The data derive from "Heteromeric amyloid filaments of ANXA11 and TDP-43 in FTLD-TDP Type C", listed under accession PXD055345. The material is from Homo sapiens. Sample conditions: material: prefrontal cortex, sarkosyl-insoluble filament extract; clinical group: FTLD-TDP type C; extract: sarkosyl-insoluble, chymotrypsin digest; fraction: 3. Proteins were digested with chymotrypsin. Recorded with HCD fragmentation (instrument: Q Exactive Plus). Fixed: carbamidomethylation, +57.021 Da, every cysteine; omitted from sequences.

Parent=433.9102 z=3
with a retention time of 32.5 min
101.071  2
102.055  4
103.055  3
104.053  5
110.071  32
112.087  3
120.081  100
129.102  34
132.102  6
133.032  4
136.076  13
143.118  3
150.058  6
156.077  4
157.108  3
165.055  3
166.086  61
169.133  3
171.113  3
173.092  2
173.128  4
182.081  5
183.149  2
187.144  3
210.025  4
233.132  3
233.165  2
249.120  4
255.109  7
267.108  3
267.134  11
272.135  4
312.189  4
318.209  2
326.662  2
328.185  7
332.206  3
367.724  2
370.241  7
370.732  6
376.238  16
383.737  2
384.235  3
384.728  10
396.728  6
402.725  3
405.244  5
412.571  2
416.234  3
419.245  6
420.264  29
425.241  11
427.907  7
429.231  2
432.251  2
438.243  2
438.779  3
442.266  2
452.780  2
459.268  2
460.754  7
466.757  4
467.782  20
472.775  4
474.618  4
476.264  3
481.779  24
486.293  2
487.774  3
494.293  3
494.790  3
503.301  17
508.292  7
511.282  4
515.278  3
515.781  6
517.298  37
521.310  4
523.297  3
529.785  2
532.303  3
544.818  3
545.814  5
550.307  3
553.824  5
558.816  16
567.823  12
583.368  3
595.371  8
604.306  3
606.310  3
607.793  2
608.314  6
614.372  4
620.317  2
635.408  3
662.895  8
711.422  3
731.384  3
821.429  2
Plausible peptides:
  RIKQHEGLATF (99%)
PTMs: none
Calculated mass: 1298.7095 Da
Share of listed intensity explained: 47%
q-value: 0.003
From protein: 2',5'-phosphodiesterase 12 (PDE12, Q6L8Q7)
Neutral mass: 1298.709 Da
Marked peaks:
mz,ion
101.07,immonium Q
102.06,immonium E
110.07,immonium H
112.09,immonium R-NH3
120.08,immonium F
143.12,internal-GL-CO
166.09,y1
171.11,internal-GL
173.09,internal-AT
249.12,y2-H2O
267.11,internal-HE
267.13,y2
332.21,b5++
396.73,b6++
416.23,b7-H2O++
425.24,b7++
427.91,precursor-H2O+++
472.78,b8-H2O++
481.78,b8++
508.29,b9-H2O++
517.30,b9++
558.82,b10-H2O++
567.82,b10++